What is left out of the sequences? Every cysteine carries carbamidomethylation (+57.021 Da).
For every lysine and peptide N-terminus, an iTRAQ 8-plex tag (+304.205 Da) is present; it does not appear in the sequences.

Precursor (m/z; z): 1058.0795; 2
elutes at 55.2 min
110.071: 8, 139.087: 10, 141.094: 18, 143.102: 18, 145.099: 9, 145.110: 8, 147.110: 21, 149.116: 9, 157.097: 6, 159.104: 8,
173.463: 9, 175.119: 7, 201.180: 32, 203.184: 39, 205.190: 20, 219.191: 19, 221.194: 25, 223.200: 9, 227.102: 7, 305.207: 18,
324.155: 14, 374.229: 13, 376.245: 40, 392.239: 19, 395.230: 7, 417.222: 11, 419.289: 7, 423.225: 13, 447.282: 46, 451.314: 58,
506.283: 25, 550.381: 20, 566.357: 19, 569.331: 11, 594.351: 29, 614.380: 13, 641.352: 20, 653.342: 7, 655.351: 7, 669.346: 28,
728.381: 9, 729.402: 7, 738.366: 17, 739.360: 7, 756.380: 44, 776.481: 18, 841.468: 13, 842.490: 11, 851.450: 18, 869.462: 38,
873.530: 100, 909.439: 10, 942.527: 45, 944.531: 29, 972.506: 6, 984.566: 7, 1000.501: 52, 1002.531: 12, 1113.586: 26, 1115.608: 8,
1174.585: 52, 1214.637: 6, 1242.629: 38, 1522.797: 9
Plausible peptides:
#1 SNYSIMLEPPEVK (prob. 99%)
Modified residues: only the fixed ones; Formula: C81[13C]14H155N21[15N]2O28S; Calculated mass: 2114.1543 Da; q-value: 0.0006; Precursor neutral mass: 2114.144 Da; Stretches of unproven order: P10-E11
Fragment ions:
m/z 873.530: y5
m/z 451.314: y1
m/z 1000.501: b6
m/z 756.380: b4
m/z 869.462: b5
m/z 1242.629: b8
m/z 669.346: b3
m/z 1113.586: b7
m/z 506.283: b2
m/z 641.352: a3
m/z 550.381: y2
m/z 392.239: b1
m/z 776.481: y4
m/z 851.450: b5-H2O
m/z 738.366: b4-H2O
m/z 324.155: internal EPP
m/z 841.468: a5
m/z 728.381: a4
m/z 739.360: b4-NH3
m/z 227.102: internal EP
m/z 984.566: y6-H2O
m/z 972.506: a6
m/z 1214.637: a8

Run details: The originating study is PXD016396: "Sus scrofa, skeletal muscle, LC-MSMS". organism=Sus scrofa domesticus. The sample: run type: fraction series; strain: Duroc x Landrace x Large White crossbred; material: longissimus dorsi skeletal muscle; multiplexed diets: control (1.31% lysine), lysine deficiency (0.83% lysine), lysine rescue, pooled reference; fraction: 14. The protease used was trypsin. The instrument in this experiment was Orbitrap Fusion; ions were fragmented by HCD.